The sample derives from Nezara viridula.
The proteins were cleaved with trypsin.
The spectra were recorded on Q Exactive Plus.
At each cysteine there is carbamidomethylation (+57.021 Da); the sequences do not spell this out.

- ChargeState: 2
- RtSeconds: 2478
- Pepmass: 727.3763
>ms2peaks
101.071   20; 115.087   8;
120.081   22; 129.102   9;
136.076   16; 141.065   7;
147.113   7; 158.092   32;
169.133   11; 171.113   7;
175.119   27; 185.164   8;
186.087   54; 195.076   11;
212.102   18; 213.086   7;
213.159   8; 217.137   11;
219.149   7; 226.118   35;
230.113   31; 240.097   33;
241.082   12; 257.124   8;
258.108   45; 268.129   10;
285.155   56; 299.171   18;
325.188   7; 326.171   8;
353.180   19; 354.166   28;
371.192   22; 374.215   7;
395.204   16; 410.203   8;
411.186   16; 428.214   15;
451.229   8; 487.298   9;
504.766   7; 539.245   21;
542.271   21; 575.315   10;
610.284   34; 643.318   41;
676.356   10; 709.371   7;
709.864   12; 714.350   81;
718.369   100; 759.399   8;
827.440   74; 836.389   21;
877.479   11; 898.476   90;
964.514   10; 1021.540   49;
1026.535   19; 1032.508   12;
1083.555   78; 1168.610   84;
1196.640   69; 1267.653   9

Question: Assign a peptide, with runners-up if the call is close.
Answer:
* QELGQALATFGYR, high

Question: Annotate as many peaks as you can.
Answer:
prec-18(2+) 718.37
y8 898.48
y6 714.35
y10 1083.56
y7 827.44
y11 1196.64
int GQ 186.09
b2 258.11
y5 643.32
b6-17 610.28
b2-18 240.10
y1-17 158.09
a2 230.11
b3-17 354.17
y1 175.12
Imm-F 120.08
b3 371.19
y4 542.27
b5-17 539.25
a1 101.07
y9 1026.54
b3-18 353.18
int LGQ 299.17
y3 395.20
Imm-Y 136.08
b4-17 411.19
b4 428.21
b2-17 241.08
int GQA 257.12
b4-18 410.20
int LG 171.11
y9-18(2+) 504.77
Probably co-isolated: MLFSHPADFTPVCTTELGR (3+, m/z 727.01): y5 575.32, y6 676.36, y7 836.39, y9 1032.51